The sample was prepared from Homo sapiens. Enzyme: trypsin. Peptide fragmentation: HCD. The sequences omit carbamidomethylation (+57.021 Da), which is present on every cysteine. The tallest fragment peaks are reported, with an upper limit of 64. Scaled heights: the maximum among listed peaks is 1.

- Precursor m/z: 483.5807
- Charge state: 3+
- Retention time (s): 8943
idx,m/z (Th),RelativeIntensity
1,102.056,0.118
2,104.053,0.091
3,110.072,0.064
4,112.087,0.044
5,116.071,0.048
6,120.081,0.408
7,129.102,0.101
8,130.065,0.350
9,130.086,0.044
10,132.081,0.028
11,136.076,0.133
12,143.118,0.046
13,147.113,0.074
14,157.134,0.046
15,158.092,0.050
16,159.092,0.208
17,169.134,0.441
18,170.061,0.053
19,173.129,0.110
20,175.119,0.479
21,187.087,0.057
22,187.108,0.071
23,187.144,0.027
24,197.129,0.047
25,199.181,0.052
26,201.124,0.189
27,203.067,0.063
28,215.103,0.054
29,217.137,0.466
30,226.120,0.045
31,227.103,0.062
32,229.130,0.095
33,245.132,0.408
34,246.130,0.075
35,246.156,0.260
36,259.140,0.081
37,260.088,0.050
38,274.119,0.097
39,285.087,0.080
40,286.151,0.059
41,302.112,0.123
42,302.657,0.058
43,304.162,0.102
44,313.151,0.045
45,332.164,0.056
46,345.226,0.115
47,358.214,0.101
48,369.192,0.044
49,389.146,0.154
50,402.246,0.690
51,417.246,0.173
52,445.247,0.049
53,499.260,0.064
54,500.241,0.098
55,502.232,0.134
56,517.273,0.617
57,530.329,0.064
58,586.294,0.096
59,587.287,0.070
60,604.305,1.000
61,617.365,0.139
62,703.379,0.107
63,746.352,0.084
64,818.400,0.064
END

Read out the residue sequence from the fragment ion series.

Precursor m/z 483.5807 at 3+ works out to 1447.720 Da neutral mass.

y series | from C-terminus | start H2O + H+ (19.018):
y1 175.119: +156.101 = R
y2 246.156: +71.037 = A
y3 345.226: +99.070 = V
y4 402.246: +57.020 = G
y5 517.273: +115.027 = tentatively D
y6 604.305: +87.032 = S
y7 703.379: +99.074 = V
y8 818.400: +115.021 = D
Interval from the last y ion to the full peptide (MH+): 630.33 = an unassigned stretch

The b series goes from the N-terminus, and its starting value is a proton (1.007):
b2 245.132: +244.125 = possibly F + P, or L/I + M
b3 358.214: +113.082 = L/I
b4 445.247: +87.033 = S
b6 746.352: +301.105 = possibly D + W

The complement of y 818.400 lies 186.09 from b 445.247: W

Sequence with mass gaps: <244.125>LSWDVS<115.027>GVAR. L stands for leucine or isoleucine, which have the same mass.

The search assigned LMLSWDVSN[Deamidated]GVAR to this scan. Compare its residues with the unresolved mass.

The gap of 244.125 is LM, calculated 244.125.
The gap of 115.027 is N[Deamidated], calculated 115.027.
Calculated mass 1447.713 Da; observed 1447.720 Da.

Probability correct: 0.99
Peak labels:
604.305	y6
402.246	y4
517.273	y5
175.119	y1
217.137	a2
245.132	b2
246.156	y2
159.092	W immonium
201.124	internal-LS
389.146	internal-SWD
502.232	internal-LSWD
302.112	internal-WD
345.226	y3
173.129	internal-LS-CO
703.379	y7
358.214	b3
274.119	internal-SW
586.294	y6-H2O
229.130	y2-NH3
104.053	M immonium
746.352	b6
259.140	y5 2+
187.108	internal-VS
818.400	y8
203.067	internal-SN[Deamidated]
302.657	y6 2+
332.164	internal-MLS
215.103	internal-DV
158.092	y1-NH3
260.088	internal-SN[Deamidated]G
445.247	b4
112.087	R-NH3 immonium